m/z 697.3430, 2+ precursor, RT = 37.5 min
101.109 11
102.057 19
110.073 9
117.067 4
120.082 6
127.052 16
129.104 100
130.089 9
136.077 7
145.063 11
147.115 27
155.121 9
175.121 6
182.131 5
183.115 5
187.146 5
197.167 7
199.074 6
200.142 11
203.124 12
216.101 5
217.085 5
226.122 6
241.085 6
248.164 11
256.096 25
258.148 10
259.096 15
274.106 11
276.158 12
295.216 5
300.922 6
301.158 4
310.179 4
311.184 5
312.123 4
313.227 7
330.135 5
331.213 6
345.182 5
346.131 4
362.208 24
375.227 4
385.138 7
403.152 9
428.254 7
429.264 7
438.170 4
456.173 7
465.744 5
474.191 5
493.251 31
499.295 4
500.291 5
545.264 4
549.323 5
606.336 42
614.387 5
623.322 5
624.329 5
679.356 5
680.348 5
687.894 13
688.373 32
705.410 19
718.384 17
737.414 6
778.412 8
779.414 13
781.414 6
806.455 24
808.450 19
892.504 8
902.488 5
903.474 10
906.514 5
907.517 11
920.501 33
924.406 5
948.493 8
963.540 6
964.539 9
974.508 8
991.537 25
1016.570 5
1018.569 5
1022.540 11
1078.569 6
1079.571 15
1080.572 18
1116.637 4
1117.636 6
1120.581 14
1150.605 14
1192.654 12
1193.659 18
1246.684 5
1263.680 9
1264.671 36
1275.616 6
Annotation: 129.10 -> y1-H2O; 606.34 -> y5; 920.50 -> y8; 688.37 -> y6-NH3; 493.25 -> y4; 147.12 -> y1; 991.54 -> y9; 256.10 -> b3-H2O; 806.46 -> y7; 362.21 -> y3; 102.06 -> E immonium; 705.41 -> y6; 127.05 -> b2-H2O; 1120.58 -> y10; 248.16 -> y2; 145.06 -> b2; 101.11 -> K immonium; 274.11 -> b3; 903.47 -> y8-NH3; 130.09 -> y1-NH3; 403.15 -> b4; 974.51 -> y9-NH3; 385.14 -> b4-H2O; 428.25 -> internal-NTVL; 345.18 -> y3-NH3; 902.49 -> y8-H2O; 330.14 -> internal-EEA; 474.19 -> b5; 346.13 -> internal-SEE; 312.12 -> internal-EEA-H2O; 117.07 -> a2
Plausible peptides: {"GSEEANTVLMNTK": "99%"}
PTMs: none; Chemical formula: C56H96N16O23S; Share of listed intensity explained: 50%; Backbone bonds with an ion: 11 of 12

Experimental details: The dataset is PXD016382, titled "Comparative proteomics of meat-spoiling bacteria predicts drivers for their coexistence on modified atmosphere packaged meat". Experimental condition: material: bacterial cells; medium: meat simulation medium; time: exponential growth phase. Peptides were generated by digestion with trypsin. Data were collected with HCD fragmentation on Q Exactive HF-X.